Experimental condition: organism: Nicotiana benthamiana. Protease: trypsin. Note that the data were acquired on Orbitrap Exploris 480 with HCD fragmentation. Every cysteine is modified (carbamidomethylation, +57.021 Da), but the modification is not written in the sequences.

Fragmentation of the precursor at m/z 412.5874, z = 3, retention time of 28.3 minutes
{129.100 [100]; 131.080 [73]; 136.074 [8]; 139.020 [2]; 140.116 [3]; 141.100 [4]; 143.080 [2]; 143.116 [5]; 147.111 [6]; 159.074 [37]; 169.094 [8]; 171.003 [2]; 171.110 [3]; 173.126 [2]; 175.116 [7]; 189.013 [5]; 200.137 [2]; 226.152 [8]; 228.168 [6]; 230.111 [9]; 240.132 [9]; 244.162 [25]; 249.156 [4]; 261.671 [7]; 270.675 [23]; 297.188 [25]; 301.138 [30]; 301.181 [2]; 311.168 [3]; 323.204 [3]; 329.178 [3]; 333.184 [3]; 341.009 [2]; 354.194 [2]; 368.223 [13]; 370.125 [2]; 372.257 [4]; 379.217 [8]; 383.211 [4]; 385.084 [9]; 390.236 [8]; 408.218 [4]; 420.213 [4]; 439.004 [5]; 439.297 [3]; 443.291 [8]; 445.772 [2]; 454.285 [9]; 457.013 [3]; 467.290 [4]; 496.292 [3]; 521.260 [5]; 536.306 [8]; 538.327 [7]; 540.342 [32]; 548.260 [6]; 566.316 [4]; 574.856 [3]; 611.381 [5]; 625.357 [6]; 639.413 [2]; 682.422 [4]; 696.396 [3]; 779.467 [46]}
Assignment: unassigned